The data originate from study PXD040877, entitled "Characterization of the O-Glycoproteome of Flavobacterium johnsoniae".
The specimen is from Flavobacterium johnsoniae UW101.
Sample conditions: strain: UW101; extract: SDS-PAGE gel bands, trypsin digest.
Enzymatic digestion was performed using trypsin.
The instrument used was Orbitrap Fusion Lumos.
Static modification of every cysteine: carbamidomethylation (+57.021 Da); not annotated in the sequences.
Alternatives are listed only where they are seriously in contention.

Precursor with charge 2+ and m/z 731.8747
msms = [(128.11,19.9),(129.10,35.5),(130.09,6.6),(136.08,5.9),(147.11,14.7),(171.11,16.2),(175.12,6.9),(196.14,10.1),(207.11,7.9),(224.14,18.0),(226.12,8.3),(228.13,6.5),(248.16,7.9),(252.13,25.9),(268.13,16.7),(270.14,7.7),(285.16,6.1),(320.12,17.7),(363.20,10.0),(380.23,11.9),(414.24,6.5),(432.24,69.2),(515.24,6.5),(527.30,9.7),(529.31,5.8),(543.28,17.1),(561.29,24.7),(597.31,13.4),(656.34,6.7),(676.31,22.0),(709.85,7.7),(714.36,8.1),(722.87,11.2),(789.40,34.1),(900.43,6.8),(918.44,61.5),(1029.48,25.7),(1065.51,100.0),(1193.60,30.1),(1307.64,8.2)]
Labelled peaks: no ion series assigned
Interpretation: unidentified